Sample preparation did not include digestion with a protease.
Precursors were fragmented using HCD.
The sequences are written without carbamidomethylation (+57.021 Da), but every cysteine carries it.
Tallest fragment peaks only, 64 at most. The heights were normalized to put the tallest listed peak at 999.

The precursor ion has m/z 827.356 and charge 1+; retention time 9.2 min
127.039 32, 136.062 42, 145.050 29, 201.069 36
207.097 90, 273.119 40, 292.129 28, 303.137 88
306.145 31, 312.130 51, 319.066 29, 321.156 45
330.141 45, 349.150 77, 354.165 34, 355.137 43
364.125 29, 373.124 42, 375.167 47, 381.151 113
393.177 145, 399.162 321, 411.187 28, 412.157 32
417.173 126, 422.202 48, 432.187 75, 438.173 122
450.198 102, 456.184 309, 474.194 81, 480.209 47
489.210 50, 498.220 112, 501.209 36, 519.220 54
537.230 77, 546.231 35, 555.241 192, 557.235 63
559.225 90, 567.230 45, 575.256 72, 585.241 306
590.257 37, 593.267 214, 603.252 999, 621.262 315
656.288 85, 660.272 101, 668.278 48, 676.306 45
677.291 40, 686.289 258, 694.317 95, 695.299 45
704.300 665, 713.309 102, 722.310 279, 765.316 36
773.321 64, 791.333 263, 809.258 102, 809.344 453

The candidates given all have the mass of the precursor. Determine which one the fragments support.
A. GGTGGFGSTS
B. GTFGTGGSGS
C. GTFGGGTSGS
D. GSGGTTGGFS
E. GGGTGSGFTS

Which one? E, GGGTGSGFTS. Per candidate, the matched b and y ions number 8 for A, 2 for B, 2 for C, 2 for D and 13 for E.

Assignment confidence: confident
Annotation: 207.097 -> y2, 354.165 -> y3, 411.187 -> y4, 498.220 -> y5, 555.241 -> y6, 656.288 -> y7, 713.309 -> y8, 273.119 -> b4, 330.141 -> b5, 417.173 -> b6, 474.194 -> b7, 621.262 -> b8, 722.310 -> b9, 393.177 -> y4-H2O, 480.209 -> y5-H2O, 537.230 -> y6-H2O, 695.299 -> y8-H2O, 312.130 -> b5-H2O, 399.162 -> b6-H2O, 456.184 -> b7-H2O, 603.252 -> b8-H2O, 704.300 -> b9-H2O, 593.267 -> a8, 694.317 -> a9, 809.344 -> precursor-H2O, 292.129 -> SGF internal, 306.145 -> GFT internal, 349.150 -> GSGF internal